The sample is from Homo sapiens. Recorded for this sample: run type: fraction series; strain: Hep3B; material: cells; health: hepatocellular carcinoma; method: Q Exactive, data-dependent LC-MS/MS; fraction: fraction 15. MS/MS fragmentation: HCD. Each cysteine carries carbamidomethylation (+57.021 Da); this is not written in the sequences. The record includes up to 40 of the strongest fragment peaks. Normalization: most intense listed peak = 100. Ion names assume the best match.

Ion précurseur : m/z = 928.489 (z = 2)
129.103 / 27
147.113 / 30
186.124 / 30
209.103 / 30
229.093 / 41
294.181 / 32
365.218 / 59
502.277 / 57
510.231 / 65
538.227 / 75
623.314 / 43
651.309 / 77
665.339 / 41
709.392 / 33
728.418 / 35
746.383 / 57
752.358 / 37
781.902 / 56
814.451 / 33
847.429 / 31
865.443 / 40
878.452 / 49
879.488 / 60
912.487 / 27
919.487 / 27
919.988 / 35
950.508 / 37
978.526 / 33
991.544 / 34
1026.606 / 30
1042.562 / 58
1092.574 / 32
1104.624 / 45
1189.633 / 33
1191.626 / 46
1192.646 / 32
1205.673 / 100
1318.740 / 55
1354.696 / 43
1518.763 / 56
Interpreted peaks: 129.103 y1-H2O, 147.113 y1, 209.103 int(HA), 294.181 y2, 365.218 y3, 502.277 y4, 510.231 a5, 538.227 b5, 623.314 a6, 651.309 b6, 665.339 y5, 728.418 y12^2+, 746.383 b13^2+, 752.358 b7, 781.902 b14^2+, 847.429 b8-H2O, 865.443 b8, 878.452 y7, 919.487 prec-H2O^2+, 919.988 prec-NH3^2+, 978.526 b9, 991.544 y8, 1092.574 b10, 1104.624 y9, 1191.626 b11, 1205.673 y10, 1318.740 y11, 1354.696 b12
Leading candidate: IDGDHLTLLNVYHAFK, 99%
Elemental formula: C86H130N22O24 | Explained intensity: 73% | Taxon: Homo sapiens | Measured neutral mass: 1854.963 Da | Order taken from the database: I1-D4